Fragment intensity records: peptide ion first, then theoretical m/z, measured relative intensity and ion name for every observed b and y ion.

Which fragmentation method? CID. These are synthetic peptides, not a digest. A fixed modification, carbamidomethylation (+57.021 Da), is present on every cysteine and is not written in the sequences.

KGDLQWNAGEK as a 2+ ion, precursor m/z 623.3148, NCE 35
• 186.124	0.02 (b2)
• 271.650	0.01 (b5(2+))
• 276.155	0.04 (y2)
• 301.151	0.24 (b3)
• 333.177	0.19 (y3)
• 352.672	0.01 (y6(2+))
• 404.214	0.22 (y4)
• 414.235	0.13 (b4)
• 416.701	0.01 (y7(2+))
• 421.711	0.02 (b7(2+))
• 457.230	0.03 (b8(2+))
• 473.243	0.01 (y8(2+))
• 485.741	0.02 (b9(2+))
• 518.257	0.33 (y5)
• 542.293	0.15 (b5)
• 550.262	0.03 (b10(2+))
• 559.267	0.04 (y10(2+))
• 704.336	0.78 (y6)
• 728.373	0.13 (b6)
• 832.395	0.36 (y7)
• 842.416	0.12 (b7)
• 913.453	0.18 (b8)
• 945.479	0.51 (y8)
• 970.474	0.14 (b9)
• 1060.506	0.20 (y9)
• 1099.517	0.55 (b10)
• 1117.527	1.00 (y10)

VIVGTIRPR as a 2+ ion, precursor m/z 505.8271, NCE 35
• 175.119	0.14 (y1)
• 213.160	0.36 (b2)
• 271.182	0.04 (y4(2+))
• 272.172	0.25 (y2)
• 312.228	0.05 (b3)
• 321.706	0.04 (y5(2+))
• 350.217	0.26 (y6(2+))
• 369.250	0.04 (b4)
• 370.245	0.01 (b7(2+))
• 399.751	1.00 (y7(2+))
• 428.273	0.14 (y3)
• 456.293	0.86 (y8(2+))
• 470.297	0.07 (b5)
• 541.357	0.11 (y4)
• 583.381	0.01 (b6)
• 642.405	0.18 (y5)
• 699.426	0.56 (y6)
• 739.482	0.30 (b7)
• 798.494	0.65 (y7)
• 836.535	0.10 (b8)
• 911.578	0.05 (y8)

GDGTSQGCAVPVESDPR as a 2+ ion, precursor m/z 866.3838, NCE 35
• 272.172	0.15 (y2)
• 331.125	0.01 (b4)
• 387.199	0.01 (y3)
• 418.157	0.01 (b5)
• 474.231	0.02 (y4)
• 485.254	0.01 (y9(2+))
• 546.215	0.01 (b6)
• 565.269	0.01 (y10(2+))
• 603.237	0.06 (b7)
• 603.273	0.06 (y5)
• 701.325	0.01 (y13(2+))
• 702.342	0.01 (y6)
• 751.849	0.01 (y14(2+))
• 763.268	0.01 (b8)
• 780.360	0.02 (y15(2+))
• 799.394	1.00 (y7)
• 834.305	0.03 (b9)
• 898.463	0.17 (y8)
• 933.373	0.27 (b10)
• 969.500	0.06 (y9)
• 1030.426	0.01 (b11)
• 1129.494	0.07 (b12)
• 1129.531	0.07 (y10)
• 1186.552	0.08 (y11)
• 1258.537	0.02 (b13)
• 1314.611	0.01 (y12)
• 1345.569	0.01 (b14)
• 1401.643	0.01 (y13)
• 1460.596	0.20 (b15)
• 1502.690	0.01 (y14)
• 1557.649	0.01 (b16)
• 1559.712	0.01 (y15)

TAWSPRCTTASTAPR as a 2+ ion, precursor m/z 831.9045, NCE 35
• 272.172	0.10 (y2)
• 343.209	0.07 (y3)
• 352.190	0.01 (y7(2+))
• 359.171	0.06 (b3)
• 430.198	0.10 (b7(2+))
• 444.257	0.11 (y4)
• 446.203	0.29 (b4)
• 531.245	0.24 (b9(2+))
• 531.289	0.24 (y5)
• 543.256	0.14 (b5)
• 566.764	0.11 (b10(2+))
• 602.326	0.33 (y6)
• 609.306	0.42 (y11(2+))
• 610.280	0.06 (b11(2+))
• 696.322	0.16 (b13(2+))
• 699.357	0.38 (b6)
• 703.373	0.49 (y7)
• 745.862	0.42 (y13(2+))
• 781.381	0.39 (y14(2+))
• 804.421	1.00 (y8)
• 859.388	0.08 (b7)
• 960.436	0.14 (b8)
• 964.452	0.51 (y9)
• 1061.483	0.17 (b9)
• 1132.520	0.26 (b10)
• 1217.606	0.05 (y11)
• 1219.552	0.18 (b11)
• 1304.638	0.05 (y12)
• 1320.600	0.18 (b12)
• 1391.637	0.56 (b13)
• 1488.690	0.21 (b14)
• 1490.717	0.02 (y13)
• 1561.754	0.01 (y14)